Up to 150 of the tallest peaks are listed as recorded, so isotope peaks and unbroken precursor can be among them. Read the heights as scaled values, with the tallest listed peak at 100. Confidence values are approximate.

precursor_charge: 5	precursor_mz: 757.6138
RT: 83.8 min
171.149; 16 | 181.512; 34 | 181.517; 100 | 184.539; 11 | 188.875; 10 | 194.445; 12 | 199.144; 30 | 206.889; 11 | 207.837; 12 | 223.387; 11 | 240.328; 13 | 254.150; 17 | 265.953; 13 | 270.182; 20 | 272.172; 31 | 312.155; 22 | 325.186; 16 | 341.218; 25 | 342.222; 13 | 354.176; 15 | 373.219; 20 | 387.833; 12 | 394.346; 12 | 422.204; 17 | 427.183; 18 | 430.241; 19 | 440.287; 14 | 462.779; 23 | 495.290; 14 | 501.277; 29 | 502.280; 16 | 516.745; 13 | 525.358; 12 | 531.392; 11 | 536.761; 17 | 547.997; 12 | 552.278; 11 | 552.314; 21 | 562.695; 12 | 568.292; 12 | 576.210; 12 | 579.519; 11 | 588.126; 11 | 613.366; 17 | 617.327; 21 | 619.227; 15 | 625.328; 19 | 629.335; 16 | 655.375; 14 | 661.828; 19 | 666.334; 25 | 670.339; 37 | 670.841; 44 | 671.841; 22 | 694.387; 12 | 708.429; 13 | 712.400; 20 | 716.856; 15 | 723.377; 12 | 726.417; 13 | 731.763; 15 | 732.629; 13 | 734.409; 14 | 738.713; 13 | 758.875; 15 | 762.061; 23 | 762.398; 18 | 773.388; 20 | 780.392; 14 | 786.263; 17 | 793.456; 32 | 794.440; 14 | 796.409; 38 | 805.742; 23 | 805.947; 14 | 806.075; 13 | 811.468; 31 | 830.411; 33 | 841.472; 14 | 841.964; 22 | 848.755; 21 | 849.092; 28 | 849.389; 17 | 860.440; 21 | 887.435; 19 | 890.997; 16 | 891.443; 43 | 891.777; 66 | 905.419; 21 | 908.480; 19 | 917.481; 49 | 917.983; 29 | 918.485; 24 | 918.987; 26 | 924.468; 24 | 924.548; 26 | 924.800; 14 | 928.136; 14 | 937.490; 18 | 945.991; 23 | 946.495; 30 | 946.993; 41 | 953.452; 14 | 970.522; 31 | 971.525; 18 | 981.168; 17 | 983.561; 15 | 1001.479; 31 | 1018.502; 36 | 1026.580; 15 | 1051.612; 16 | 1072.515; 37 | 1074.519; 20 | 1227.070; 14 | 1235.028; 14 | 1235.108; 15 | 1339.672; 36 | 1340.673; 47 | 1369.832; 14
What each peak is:
y2 +PR 272.172
y3 +T 373.219
y4 +G 430.241
y5 +A 501.277
y6 +Q 629.335
y8 +GS 773.388
y9 +G 830.411
y10 +G 887.435
y11 +N 1001.479
y12 +A 1072.515
y12 2+ 536.761
y15 +PAV 1339.672
y15 2+ 670.339
y20 2+ 917.481
y21 2+ +G 945.991
b2 +VV 199.144
b3 +A 270.182
b4 +A 341.218
b5 +V 440.287
b8 +ANS 712.400
b9 +V 811.468
b10 +L 924.548
y15-NH3 2+ 661.828
y19-NH3 2+ 860.440
y20-H2O 2+ 908.480
b8-H2O 694.387
b9-H2O 793.456
b9-NH3 794.440
a2 171.149
int(PGV) 254.150
int(DPV) 312.155
int(LGPG) 325.186
int(DPVD) 427.183
int(PGVLQ) 495.290
y5 M+1 502.280
y15 2+ M+1 670.841
y20 2+ M+1 917.983
y20 2+ M+2 918.485
y20 2+ M+3 918.987
y21 2+ M+1 946.495
y21 2+ M+2 946.993
y15 M+1 1340.673
ID: VVAAVANSVLFDPVDLAVLGPGVLQPAVANGGGSQAGTPR
Confidence: 99%
Modified residues: none
Elemental formula: C168H275N47O52
Theoretical neutral mass: 3783.0319 Da
Precursor error: +0.2 ppm
Share of listed intensity explained: 43%
Organism: Chlamydomonas reinhardtii
Measured neutral mass: 3783.033 Da
Residues whose order the peaks leave open: A6-S8, F11-L19, P21-Q25, P26-V28, G33-S34, P39-R40
Looks chimeric with: LFGEC[Carbamidomethyl]LQGLVQEMPRDPVQFIIDSVHYGVDQAK [z=5] - y6 617.327, y7 780.392, b8 905.419, b9 1018.502

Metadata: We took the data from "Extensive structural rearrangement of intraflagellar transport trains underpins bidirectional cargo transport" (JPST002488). Biological source: Chlamydomonas reinhardtii. Recorded for this sample: strain: CC-4422 (dhc1b-3, mt+); genotype: dhc1b-3 temperature-sensitive dynein-2 heavy chain mutant; material: cilia; treatment: 34 °C for 10 hours, in situ DSSO cross-linking; medium: Tris-acetate-phosphate (TAP); extract: DSSO cross-linked peptides, size exclusion chromatography fraction; fraction: SEC B2. The peptides result from digestion with trypsin. Which instrument? Orbitrap Eclipse.